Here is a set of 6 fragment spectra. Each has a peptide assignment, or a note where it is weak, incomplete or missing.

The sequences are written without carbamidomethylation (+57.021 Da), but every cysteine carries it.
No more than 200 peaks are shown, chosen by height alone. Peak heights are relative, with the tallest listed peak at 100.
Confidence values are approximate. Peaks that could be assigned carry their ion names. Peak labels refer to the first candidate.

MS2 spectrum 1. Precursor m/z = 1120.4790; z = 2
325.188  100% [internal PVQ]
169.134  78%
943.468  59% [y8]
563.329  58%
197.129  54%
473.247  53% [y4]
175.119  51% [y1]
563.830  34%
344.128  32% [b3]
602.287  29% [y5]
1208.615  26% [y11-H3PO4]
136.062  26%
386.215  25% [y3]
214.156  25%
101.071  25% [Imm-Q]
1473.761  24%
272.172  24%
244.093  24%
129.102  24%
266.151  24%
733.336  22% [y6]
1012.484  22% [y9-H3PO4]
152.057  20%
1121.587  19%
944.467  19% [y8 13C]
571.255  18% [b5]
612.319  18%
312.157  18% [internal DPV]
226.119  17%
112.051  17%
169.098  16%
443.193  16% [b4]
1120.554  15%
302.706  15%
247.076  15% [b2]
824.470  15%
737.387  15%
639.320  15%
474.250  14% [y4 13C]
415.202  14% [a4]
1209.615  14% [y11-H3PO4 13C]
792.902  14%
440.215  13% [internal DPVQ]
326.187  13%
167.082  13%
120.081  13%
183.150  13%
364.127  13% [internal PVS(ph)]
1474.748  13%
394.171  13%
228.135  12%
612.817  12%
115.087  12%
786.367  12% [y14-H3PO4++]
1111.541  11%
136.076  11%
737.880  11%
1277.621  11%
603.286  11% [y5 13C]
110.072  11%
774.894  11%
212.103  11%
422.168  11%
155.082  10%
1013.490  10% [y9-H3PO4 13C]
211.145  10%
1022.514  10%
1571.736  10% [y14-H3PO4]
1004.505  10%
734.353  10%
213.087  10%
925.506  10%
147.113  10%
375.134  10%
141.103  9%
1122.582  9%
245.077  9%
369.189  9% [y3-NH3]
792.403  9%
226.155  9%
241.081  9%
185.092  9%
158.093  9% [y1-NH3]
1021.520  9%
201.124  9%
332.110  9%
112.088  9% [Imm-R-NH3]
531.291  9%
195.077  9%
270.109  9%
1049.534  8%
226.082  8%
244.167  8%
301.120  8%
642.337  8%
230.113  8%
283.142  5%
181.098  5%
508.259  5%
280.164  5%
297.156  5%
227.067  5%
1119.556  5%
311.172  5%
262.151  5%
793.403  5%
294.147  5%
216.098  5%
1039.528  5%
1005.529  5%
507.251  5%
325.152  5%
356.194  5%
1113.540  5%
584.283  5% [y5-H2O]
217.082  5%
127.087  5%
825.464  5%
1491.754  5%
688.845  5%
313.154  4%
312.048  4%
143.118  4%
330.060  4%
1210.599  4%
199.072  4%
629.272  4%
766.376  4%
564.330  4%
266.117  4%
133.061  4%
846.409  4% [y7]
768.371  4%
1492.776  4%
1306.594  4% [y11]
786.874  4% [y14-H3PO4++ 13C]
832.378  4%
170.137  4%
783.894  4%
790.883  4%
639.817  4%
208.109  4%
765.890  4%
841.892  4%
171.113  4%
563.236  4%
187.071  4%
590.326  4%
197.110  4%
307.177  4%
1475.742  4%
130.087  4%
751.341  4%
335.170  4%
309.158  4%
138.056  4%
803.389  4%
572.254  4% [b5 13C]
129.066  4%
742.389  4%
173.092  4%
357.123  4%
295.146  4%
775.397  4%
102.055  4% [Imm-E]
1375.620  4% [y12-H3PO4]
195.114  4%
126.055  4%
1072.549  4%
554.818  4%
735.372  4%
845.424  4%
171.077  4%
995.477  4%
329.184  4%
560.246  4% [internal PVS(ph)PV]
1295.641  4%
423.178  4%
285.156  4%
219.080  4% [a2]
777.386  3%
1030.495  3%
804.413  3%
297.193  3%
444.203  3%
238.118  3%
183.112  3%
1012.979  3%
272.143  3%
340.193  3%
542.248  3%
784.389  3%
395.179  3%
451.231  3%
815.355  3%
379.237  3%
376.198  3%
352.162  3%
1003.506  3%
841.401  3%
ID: MDPVQPVS(ph)PVS(ph)PLMESPNR, 0.99
Precursor neutral mass: 2238.943 Da

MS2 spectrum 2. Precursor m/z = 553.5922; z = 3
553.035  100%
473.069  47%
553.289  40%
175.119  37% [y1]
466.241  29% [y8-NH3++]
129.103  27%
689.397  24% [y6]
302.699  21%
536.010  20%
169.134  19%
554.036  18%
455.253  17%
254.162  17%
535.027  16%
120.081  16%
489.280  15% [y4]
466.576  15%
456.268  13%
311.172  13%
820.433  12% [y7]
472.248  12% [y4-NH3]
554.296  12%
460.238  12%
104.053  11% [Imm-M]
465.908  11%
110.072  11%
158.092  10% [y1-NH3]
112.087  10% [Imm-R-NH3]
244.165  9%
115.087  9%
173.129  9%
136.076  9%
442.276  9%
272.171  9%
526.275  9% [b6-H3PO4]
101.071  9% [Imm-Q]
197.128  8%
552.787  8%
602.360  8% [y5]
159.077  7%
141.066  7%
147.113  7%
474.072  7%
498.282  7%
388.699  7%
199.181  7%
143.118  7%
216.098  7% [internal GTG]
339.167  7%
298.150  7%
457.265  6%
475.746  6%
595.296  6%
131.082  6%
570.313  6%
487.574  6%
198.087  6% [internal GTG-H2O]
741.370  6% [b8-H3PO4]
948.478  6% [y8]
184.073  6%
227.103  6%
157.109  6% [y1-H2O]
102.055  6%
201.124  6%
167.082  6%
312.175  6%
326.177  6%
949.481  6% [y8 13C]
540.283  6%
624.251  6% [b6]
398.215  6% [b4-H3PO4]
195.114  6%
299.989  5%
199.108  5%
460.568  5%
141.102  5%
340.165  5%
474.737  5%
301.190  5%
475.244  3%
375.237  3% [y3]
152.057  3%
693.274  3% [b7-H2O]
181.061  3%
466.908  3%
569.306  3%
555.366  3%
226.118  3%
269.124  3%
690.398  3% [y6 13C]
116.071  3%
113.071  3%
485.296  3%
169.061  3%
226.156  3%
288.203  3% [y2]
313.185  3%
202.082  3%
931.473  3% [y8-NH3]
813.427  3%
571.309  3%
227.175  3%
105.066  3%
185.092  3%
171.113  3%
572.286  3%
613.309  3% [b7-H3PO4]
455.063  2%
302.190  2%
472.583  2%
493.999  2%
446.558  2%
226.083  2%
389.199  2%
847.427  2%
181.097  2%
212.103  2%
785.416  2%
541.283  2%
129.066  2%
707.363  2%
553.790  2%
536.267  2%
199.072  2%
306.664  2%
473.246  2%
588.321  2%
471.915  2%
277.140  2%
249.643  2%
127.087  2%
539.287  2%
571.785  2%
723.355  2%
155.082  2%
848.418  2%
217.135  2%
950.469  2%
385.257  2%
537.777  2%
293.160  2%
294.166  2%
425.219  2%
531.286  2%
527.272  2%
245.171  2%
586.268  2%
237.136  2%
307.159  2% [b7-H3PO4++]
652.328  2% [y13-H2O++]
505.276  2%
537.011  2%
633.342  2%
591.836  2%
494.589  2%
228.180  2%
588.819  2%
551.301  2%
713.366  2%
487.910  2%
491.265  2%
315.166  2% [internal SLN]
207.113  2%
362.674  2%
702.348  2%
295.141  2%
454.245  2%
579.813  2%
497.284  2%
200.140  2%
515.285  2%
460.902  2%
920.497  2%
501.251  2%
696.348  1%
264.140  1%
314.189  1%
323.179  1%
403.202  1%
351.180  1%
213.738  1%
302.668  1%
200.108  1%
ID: RT(ph)GTGASQMSLNSLR, 0.70 or RTGT(ph)GASQMSLNSLR, 0.30
Precursor neutral mass: 1657.755 Da

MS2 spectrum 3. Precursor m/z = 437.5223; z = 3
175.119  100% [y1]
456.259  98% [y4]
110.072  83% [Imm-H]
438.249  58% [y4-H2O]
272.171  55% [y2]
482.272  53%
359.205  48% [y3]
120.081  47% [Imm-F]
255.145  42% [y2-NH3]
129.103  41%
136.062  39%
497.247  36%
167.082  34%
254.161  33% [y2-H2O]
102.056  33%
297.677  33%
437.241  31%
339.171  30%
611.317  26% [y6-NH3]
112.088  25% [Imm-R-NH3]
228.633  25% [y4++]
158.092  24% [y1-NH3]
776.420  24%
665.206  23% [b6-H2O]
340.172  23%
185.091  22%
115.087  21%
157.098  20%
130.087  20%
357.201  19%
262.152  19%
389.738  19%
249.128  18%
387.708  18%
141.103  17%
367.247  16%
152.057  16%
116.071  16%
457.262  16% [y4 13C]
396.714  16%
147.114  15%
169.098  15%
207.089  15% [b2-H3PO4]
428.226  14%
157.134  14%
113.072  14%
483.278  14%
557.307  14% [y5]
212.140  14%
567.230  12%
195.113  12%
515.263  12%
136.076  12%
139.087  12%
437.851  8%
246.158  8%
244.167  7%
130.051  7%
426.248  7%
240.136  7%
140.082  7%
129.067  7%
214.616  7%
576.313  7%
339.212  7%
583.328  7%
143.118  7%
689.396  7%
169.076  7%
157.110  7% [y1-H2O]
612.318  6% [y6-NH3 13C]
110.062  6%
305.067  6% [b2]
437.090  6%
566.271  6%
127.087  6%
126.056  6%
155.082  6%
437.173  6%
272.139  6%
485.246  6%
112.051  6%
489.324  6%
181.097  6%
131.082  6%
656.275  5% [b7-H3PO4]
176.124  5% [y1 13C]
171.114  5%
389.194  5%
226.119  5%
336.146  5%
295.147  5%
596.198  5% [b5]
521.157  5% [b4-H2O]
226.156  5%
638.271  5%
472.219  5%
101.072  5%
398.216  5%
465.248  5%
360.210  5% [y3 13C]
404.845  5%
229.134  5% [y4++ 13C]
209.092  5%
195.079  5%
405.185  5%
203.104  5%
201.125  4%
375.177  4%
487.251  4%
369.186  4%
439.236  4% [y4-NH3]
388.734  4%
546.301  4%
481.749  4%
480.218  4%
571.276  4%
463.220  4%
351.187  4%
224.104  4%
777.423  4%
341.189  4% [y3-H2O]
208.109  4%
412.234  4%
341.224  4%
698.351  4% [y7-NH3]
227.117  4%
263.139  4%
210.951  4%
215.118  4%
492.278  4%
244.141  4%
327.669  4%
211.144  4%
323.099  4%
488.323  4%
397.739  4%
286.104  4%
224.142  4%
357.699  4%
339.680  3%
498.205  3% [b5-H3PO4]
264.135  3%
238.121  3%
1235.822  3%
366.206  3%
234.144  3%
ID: HS(ph)FSGSATPSPR, 0.95
Precursor neutral mass: 1309.545 Da

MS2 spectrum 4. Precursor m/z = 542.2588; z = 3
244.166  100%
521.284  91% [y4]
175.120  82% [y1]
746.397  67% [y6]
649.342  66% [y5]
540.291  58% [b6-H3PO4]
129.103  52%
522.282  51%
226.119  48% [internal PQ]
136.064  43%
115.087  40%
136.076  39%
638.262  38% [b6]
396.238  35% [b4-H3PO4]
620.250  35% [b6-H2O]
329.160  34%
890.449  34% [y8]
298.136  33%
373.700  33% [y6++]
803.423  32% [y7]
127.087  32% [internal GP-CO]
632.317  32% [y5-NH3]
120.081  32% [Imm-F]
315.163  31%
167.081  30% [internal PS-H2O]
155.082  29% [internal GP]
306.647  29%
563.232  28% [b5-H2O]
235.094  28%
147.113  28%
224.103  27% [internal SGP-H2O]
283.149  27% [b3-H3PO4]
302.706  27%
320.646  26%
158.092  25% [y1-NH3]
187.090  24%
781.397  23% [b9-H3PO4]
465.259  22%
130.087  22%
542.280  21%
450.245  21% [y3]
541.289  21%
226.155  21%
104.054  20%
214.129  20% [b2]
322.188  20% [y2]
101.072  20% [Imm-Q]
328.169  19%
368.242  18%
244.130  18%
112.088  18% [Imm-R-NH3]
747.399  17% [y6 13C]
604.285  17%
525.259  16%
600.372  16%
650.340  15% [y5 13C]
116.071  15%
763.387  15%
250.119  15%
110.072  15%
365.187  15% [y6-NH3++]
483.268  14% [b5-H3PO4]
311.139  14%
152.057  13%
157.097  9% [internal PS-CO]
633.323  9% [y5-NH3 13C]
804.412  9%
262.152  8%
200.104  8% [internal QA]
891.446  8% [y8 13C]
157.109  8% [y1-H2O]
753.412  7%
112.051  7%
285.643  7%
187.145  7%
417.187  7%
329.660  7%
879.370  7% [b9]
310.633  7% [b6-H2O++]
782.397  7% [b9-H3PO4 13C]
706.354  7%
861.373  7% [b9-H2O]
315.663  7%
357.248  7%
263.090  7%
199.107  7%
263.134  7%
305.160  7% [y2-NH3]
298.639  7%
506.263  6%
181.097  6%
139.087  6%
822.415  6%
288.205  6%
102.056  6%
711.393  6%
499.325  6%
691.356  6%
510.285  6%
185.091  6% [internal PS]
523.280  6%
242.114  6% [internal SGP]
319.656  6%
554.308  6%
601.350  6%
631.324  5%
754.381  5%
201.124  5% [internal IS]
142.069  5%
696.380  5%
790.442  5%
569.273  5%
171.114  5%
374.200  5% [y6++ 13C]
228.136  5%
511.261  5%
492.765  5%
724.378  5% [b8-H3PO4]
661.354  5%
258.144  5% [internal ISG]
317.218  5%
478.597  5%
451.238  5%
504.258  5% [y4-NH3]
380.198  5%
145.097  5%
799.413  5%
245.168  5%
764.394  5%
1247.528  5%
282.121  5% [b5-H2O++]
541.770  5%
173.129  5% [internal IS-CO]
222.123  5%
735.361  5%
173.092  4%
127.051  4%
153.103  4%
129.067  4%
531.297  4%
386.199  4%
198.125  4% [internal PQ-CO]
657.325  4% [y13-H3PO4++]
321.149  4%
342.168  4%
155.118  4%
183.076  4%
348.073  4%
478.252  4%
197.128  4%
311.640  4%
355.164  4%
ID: RGS(ph)ISGPSGPQAQFR, 0.98
Precursor neutral mass: 1623.755 Da

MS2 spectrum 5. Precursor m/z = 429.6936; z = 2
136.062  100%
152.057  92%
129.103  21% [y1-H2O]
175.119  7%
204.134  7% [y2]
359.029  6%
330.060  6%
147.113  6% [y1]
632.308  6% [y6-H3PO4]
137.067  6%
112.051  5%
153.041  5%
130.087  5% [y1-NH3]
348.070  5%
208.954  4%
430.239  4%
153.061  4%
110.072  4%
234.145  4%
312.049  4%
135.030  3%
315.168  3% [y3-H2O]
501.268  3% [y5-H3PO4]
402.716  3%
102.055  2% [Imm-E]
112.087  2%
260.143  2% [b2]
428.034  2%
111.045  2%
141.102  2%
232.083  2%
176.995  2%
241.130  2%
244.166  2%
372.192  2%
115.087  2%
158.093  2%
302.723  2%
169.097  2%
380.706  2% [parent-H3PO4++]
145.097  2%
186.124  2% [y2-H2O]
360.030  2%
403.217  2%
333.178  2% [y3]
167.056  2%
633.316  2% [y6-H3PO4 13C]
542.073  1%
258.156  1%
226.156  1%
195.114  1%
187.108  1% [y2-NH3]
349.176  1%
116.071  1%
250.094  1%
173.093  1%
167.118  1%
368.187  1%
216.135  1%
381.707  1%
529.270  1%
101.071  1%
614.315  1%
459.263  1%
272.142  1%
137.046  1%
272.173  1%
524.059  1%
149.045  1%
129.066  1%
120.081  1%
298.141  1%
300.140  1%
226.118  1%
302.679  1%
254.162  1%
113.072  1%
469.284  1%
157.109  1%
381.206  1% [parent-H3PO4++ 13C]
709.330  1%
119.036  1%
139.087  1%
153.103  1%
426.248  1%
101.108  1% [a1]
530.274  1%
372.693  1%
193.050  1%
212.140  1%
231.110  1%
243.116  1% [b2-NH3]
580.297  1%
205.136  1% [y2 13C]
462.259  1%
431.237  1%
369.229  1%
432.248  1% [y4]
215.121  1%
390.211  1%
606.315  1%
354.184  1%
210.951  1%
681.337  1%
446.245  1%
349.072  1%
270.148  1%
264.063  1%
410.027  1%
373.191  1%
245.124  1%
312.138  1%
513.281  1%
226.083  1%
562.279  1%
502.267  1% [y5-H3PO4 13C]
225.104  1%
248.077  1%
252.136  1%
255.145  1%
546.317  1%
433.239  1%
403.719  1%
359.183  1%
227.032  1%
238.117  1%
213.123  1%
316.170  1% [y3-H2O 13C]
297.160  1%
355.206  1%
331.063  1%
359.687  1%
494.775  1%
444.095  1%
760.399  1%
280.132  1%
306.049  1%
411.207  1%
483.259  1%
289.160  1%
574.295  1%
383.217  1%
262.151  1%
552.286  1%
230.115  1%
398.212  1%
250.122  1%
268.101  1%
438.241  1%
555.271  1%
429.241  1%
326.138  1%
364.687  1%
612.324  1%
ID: KMS(ph)VEGK, 0.90
Precursor neutral mass: 857.373 Da

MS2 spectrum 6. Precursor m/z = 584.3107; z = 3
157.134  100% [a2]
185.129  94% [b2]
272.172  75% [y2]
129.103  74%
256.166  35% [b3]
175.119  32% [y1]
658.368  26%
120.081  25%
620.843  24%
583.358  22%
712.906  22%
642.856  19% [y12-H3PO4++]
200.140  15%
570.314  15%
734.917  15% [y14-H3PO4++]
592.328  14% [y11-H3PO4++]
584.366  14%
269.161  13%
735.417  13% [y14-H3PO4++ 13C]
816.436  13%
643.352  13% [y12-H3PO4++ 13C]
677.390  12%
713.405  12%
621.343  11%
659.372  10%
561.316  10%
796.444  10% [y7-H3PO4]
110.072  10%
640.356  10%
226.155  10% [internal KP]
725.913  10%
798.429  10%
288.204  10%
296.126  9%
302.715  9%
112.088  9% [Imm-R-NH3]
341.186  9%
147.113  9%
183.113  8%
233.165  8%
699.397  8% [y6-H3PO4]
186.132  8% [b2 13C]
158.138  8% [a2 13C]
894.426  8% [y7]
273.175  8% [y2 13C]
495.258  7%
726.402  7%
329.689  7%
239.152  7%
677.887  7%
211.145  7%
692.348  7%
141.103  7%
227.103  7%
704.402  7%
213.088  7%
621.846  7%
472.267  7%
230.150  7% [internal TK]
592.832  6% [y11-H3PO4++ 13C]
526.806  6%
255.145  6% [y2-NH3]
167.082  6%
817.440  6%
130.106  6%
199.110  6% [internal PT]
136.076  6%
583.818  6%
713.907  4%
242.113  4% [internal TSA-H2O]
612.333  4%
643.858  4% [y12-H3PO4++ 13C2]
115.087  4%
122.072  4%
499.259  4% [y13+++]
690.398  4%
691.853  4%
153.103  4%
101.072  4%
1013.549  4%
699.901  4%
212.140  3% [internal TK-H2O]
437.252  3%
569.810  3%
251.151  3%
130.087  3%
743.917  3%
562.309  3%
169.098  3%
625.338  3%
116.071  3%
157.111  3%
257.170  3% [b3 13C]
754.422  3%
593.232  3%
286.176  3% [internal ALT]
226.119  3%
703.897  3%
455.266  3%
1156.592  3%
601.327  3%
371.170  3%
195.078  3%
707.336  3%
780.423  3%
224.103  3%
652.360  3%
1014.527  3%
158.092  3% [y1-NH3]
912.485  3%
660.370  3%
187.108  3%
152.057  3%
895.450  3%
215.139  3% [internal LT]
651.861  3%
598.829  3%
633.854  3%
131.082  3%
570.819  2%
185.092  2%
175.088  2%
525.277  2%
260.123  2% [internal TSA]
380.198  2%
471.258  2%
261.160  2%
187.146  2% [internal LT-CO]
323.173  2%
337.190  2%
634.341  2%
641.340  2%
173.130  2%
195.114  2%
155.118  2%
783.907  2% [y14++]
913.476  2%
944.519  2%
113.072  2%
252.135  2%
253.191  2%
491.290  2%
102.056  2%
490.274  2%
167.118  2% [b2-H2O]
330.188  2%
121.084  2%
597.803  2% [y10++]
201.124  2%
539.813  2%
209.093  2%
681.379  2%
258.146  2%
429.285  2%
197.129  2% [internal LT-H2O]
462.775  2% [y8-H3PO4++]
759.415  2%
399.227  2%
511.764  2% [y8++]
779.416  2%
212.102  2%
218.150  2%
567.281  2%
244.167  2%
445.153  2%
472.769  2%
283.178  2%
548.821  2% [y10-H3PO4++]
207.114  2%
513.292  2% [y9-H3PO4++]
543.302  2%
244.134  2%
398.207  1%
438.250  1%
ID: ALALTSATKPTRTS(ph)PR, 0.85 or ALALTS(ph)ATKPTRTSPR, 0.05
Precursor neutral mass: 1749.910 Da

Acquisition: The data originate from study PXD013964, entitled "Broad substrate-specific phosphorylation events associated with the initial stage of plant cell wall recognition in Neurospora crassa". The sample originates from Neurospora crassa. Enzyme: trypsin. The mass spectrometer was Q Exactive.